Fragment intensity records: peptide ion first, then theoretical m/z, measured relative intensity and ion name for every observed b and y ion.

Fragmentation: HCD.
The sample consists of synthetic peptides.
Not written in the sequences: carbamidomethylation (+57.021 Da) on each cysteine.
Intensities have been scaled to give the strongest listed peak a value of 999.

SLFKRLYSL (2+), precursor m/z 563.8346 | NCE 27
[926.546, 999] (y7)
[463.777, 919] (y7^2+)
[201.123, 410] (b2)
[779.477, 410] (y6)
[219.134, 250] (y2)
[651.382, 250] (y5)
[454.771, 240] (b7^2+)
[908.535, 240] (b7)
[498.287, 200] (b8^2+)
[520.319, 170] (y8^2+)
[632.388, 80] (b5)
[745.472, 80] (b6)
[132.102, 70] (y1)
[348.192, 50] (b3)
[382.197, 50] (y3)
[390.242, 40] (y6^2+)
[995.567, 40] (b8)
[373.240, 30] (b6^2+)

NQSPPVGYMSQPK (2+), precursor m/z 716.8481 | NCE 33
[552.281, 999] (y10^2+)
[1103.555, 939] (y10)
[243.109, 849] (b2)
[1006.503, 400] (y9)
[1190.587, 370] (y11)
[810.381, 310] (y7)
[330.141, 290] (b3)
[244.166, 280] (y2)
[503.755, 150] (y9^2+)
[590.297, 100] (y5)
[909.450, 100] (y8)
[459.256, 90] (y4)
[753.360, 60] (y6)
[147.113, 40] (y1)
[372.224, 20] (y3)
[843.400, 20] (b8)
[595.797, 10] (y11^2+)

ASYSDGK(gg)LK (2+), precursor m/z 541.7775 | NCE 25
[761.415, 999] (y6)
[462.743, 809] (y7^2+)
[924.479, 470] (y7)
[674.383, 400] (y5)
[506.259, 250] (y8^2+)
[559.356, 240] (y4)
[159.076, 210] (b2)
[147.113, 70] (y1)
[260.197, 70] (y2)
[409.172, 70] (b4)
[936.442, 70] (b8)
[1011.511, 60] (y8)
[322.140, 50] (b3)
[823.358, 40] (b7)
[524.199, 30] (b5)
[502.335, 20] (y3)
[381.211, 10] (y6^2+)

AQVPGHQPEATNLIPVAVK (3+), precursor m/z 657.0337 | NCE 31
[200.103, 999] (b2)
[513.340, 529] (y5)
[835.965, 220] (y16^2+)
[1251.731, 180] (y12)
[299.171, 150] (b3)
[147.113, 140] (y1)
[626.424, 120] (y6)
[317.218, 90] (y3)
[885.499, 90] (y17^2+)
[853.551, 70] (y8)
[246.181, 60] (y2)
[718.363, 40] (b7)
[739.508, 40] (y7)
[954.598, 40] (y9)
[826.941, 30] (b16^2+)
[758.928, 20] (y14^2+)
[787.438, 20] (y15^2+)
[1015.496, 20] (b10)
[1025.635, 20] (y10)
[558.775, 10] (b11^2+)
[590.305, 10] (b6)
[944.458, 10] (b9)
[1116.543, 10] (b11)
[1379.789, 10] (y13)

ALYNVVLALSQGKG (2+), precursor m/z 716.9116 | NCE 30
[872.520, 999] (y9)
[660.372, 719] (b6)
[773.456, 669] (b7)
[476.246, 509] (y5)
[185.128, 330] (b2)
[1085.631, 320] (y11)
[561.303, 310] (b5)
[589.330, 300] (y6)
[971.588, 260] (y10)
[261.156, 200] (y3)
[462.235, 160] (b4)
[348.192, 140] (b3)
[1248.695, 130] (y12)

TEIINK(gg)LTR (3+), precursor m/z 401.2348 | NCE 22
[231.098, 999] (b2)
[486.303, 999] (y7^2+)
[276.167, 759] (y2)
[389.251, 749] (y3)
[745.432, 749] (y5)
[429.761, 480] (y6^2+)
[373.219, 350] (y5^2+)
[344.182, 270] (b3)
[631.389, 210] (y4)
[858.516, 190] (y6)
[316.198, 170] (y4^2+)
[175.119, 140] (y1)
[550.825, 110] (y8^2+)
[457.266, 100] (b4)
[571.309, 60] (b5)
[407.227, 50] (b6^2+)
[813.446, 50] (b6)

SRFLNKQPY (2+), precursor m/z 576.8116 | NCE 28
[279.134, 999] (y2)
[874.489, 859] (b7)
[746.431, 280] (b6)
[437.748, 110] (b7^2+)
[486.275, 90] (b8^2+)
[618.336, 50] (b5)
[182.081, 40] (y1)
[407.193, 20] (y3)
[504.293, 20] (b4)
[244.140, 10] (b2)

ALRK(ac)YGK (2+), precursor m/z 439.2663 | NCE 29
[147.113, 999] (y1)
[731.420, 889] (b6)
[204.134, 350] (y2)
[674.398, 340] (b5)
[693.404, 230] (y5)
[537.303, 200] (y4)
[511.335, 180] (b4)
[341.230, 90] (b3)
[185.128, 70] (b2)
[347.206, 60] (y5^2+)

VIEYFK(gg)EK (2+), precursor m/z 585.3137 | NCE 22
[957.468, 999] (y6)
[213.160, 480] (b2)
[828.425, 340] (y5)
[342.202, 200] (b3)
[665.362, 200] (y4)
[535.779, 140] (y7^2+)
[479.237, 100] (y6^2+)
[518.293, 90] (y3)
[147.113, 50] (y1)
[1070.552, 50] (y7)
[505.266, 40] (b4)
[276.155, 30] (y2)
[894.472, 20] (b6)
[1023.515, 20] (b7)